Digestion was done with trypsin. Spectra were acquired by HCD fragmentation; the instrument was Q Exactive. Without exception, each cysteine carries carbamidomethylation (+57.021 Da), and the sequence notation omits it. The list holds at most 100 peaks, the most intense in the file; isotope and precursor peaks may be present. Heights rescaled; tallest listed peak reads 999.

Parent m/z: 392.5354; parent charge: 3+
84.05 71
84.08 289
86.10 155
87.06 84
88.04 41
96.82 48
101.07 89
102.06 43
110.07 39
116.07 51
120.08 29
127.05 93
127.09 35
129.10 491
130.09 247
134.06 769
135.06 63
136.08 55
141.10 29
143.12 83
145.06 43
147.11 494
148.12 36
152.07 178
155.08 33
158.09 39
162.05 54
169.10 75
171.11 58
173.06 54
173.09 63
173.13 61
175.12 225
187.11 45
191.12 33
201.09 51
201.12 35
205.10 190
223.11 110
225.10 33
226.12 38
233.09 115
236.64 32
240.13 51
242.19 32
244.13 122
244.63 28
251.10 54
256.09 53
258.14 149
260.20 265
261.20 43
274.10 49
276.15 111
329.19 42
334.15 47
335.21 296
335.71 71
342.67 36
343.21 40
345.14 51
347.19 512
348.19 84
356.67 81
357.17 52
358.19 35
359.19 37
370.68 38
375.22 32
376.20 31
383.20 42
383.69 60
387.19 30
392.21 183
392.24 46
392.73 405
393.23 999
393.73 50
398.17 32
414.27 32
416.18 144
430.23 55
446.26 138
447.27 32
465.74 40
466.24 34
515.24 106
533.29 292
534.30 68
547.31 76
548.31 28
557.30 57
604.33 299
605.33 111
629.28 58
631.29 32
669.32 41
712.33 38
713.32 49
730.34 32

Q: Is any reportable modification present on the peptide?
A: No, none to report.

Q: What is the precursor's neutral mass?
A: (m/z − 1.00728) × 3 = 1174.584 Da.

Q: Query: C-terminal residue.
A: Lysine, K.

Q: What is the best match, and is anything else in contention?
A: GDKDVNTVAEK (prob. 0.99)

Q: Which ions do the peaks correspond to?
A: imm. E-H2O = 84.05; imm. K-NH3 = 84.08; imm. N = 87.06; imm. D = 88.04; imm. E = 102.06; y1-H2O = 129.10; y1-NH3 = 130.09; a2 = 145.06; y1 = 147.11; y1 iso1 = 148.12; b2 = 173.06; y2-H2O = 258.14; y2 = 276.15; y3 = 347.19; y3 iso1 = 348.19; b7-H2O 2+ = 356.67; b4-H2O = 398.17; b4 = 416.18; y4 = 446.26; y4 iso1 = 447.27; b5 = 515.24; y5 = 547.31; y5 iso1 = 548.31; b6 = 629.28; b7-H2O = 712.33; b7 = 730.34

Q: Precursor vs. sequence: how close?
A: The calculated m/z equals 392.5349; accordingly, the error equals +1.2 ppm.

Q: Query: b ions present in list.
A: b2, b4, b5, b6 and b7.